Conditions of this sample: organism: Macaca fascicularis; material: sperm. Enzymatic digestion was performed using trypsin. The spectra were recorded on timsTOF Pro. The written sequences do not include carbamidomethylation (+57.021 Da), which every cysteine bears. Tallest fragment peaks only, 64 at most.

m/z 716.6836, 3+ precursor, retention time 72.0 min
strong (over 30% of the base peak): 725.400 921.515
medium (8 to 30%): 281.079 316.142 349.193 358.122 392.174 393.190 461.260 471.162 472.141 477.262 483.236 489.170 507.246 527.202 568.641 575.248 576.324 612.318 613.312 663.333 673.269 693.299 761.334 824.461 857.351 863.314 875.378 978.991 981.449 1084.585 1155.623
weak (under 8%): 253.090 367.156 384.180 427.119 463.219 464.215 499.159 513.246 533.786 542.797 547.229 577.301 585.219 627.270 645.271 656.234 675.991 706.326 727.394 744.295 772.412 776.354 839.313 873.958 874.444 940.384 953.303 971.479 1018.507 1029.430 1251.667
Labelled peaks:
461.260 → y8^2
463.219 → internal DYLA
471.162 → b4-H2O
472.141 → b4-NH3
489.170 → b4
513.246 → y4
533.786 → y9-H2O^2
542.797 → y9^2
585.219 → b5-NH3
612.318 → y5
725.400 → y6
824.461 → y7
863.314 → b7-NH3
873.958 → y15^2
921.515 → y8
978.991 → y17-H2O^2
1084.585 → y9
1155.623 → y10
1251.667 → y11-NH3
Top hit: (ac)-MNNSLDYLAYPVIVSNHR
Conf.: confident
Mods: acetylation on the N-terminus
Precursor error: -8.4 ppm
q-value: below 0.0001